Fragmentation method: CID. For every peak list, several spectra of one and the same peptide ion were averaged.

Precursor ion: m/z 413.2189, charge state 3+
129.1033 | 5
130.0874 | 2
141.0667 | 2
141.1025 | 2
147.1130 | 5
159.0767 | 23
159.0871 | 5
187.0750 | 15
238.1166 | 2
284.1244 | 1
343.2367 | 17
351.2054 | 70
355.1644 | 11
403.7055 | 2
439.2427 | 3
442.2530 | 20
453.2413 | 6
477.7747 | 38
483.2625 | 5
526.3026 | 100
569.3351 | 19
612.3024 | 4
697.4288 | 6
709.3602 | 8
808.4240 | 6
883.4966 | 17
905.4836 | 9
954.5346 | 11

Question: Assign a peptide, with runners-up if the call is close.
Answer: {"DAPAGEKPEPVK": "confident, 99%"}

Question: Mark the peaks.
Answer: y1 at 147.11, y3 at 343.24, y5 at 569.34, y6 at 697.43, y8 at 883.50, y8²⁺ at 442.25, y9 at 954.53, y9²⁺ at 477.77, y10²⁺ at 526.30, y10³⁺ at 351.21, b2 at 187.08, b3 at 284.12, b4 at 355.16, y1-H2O at 129.10, y1-NH3 at 130.09, a2 at 159.08, int(PAGEK) at 483.26